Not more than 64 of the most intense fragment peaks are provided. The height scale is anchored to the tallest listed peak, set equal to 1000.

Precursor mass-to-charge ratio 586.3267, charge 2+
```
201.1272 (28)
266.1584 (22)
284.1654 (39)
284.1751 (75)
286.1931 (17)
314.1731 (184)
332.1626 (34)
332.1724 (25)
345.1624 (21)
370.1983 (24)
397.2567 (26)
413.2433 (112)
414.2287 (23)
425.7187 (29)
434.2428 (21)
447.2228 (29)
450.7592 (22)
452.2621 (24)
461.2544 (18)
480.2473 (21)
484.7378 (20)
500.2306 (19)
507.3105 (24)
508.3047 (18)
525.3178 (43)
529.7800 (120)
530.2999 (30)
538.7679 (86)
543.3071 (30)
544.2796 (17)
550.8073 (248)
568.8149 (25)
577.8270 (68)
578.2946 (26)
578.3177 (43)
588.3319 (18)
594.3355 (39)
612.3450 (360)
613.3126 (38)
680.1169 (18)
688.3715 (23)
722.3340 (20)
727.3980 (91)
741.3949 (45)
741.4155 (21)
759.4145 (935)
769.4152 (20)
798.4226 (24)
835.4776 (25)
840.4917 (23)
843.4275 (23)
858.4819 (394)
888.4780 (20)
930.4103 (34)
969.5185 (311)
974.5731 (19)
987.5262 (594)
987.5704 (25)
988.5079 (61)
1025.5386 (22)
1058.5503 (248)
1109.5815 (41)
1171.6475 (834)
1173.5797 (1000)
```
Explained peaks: 284.1751 y2; 314.1731 b3; 397.2567 y3; 413.2433 b4; 525.3178 y4; 550.8073 y9++; 594.3355 y5-H2O; 612.3450 y5; 741.3949 y6-H2O; 759.4145 y6; 858.4819 y7; 888.4780 b8; 969.5185 y8-H2O; 987.5262 y8; 1025.5386 b9; 1171.6475 prec
Top hit: ALEVFSQIHK 99%
Monoisotopic mass: 1170.6397 Da; Precursor error: -0.7 ppm; Explained intensity: 61%; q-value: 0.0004; Protein: Indoleamine 2,3-dioxygenase 1 (IDO1, F1N7C5); Protein's organism: Bos taurus; Measured neutral mass: 1170.639 Da

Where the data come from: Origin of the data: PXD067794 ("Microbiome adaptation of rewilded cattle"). organism=Bos taurus. Recorded for this sample: material: feces; setting: rewilded free-ranging herd, forest and coastal foraging; extract: microbial cell protein, in-gel tryptic digest. Enzymatic digestion was performed using trypsin. Source instrument: timsTOF Pro.